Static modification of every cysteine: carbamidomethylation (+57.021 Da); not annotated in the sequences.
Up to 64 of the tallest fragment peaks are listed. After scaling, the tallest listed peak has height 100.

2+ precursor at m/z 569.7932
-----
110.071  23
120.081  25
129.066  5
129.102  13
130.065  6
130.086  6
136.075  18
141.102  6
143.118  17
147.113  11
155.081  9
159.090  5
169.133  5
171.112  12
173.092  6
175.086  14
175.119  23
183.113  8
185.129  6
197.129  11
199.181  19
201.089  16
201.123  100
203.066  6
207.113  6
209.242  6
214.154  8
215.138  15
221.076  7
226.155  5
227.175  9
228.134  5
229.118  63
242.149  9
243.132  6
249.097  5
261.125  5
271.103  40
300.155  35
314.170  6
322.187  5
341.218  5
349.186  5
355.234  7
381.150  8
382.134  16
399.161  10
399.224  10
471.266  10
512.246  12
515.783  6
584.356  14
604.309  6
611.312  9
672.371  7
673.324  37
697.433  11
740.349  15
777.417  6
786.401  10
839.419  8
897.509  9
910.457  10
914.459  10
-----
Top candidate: DIAVEVIQHD
Assignment confidence: high
Could also be: none close
Modifications: none | Formula: C49H79N13O18 | Cleavages seen: 7 of 9 | Order taken from the database: D1-I2, H9-D10
Peak assignments: 110.071 (Imm-H) | 143.118 (internal AV-28) | 171.112 (internal AV) | 185.129 (internal IA) | 201.123 (a2) | 214.154 (internal IQ-28) | 229.118 (b2) | 242.149 (internal IQ) | 271.103 (y2) | 300.155 (b3) | 341.218 (internal VIQ) | 381.150 (y3-18) | 382.134 (y3-17) | 399.161 (y3) | 399.224 (b4) | 512.246 (y4) | 611.312 (y5) | 740.349 (y6) | 839.419 (y7) | 910.457 (y8)

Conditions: Protein cleavage by trypsin. MS/MS on Q Exactive, fragmentation by HCD.